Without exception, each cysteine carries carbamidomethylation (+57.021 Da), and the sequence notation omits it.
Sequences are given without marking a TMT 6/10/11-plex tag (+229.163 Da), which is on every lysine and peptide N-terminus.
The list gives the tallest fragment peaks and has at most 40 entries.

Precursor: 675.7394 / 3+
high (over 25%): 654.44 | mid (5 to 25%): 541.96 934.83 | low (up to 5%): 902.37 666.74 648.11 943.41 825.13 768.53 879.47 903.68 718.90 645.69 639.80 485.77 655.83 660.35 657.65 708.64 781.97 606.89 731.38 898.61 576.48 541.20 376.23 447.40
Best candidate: M[Oxidation]IVAAPDYVKSK
Assignment confidence: 99%
Formula: C84[13C]12H160N17[15N]3O24S | Precursor error: +0.7 ppm | Matched intensity: 18% | Measured neutral mass: 2024.196 Da | Order not shown by the fragments: P6-D7, Y8-K12
What each peak is:
- 541.96: y5^2
- 648.11: y7^2
- 943.41: b7
- 825.13: y11^2
- 768.53: y10^2
- 718.90: y9^2

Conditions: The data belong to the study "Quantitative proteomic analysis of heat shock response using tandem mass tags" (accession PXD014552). The sample originates from Saccharomyces cerevisiae. Sample conditions: run type: fraction series; method: TMT 2-plex, multinotch SPS-MS3, Orbitrap Fusion; fraction: fraction 3. Expect fragment mass errors of up to 0.5 m/z.